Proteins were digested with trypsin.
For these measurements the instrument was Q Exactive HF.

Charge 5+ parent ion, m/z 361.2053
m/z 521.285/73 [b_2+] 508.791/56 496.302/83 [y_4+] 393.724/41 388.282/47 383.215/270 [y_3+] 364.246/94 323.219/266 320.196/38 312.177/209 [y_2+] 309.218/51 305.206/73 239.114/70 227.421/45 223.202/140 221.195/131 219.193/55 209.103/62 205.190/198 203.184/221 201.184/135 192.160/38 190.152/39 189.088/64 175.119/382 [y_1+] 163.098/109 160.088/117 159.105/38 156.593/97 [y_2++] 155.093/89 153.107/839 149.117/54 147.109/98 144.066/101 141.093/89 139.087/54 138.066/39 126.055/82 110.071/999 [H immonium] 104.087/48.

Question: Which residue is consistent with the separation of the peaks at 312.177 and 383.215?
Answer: The spacing comes out at 71.038. That corresponds to alanine (A), residue mass 71.037.

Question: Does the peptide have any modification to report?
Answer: Yes, this peptide carries an iTRAQ 8-plex tag on the N-terminus and an iTRAQ 8-plex tag on K4.

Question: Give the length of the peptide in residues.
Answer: Its length is 10 residues.

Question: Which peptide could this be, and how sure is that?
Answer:
- (+304.21)-DTHK(+304.21)SEIAHR - probable, 95%

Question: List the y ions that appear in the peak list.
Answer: y1, y2, y3 and y4.

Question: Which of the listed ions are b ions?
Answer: b2.

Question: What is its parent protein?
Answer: Albumin (Fragments) (ALB, P85295), residues 1 to 10 (not unique: other genes encoding it, 3).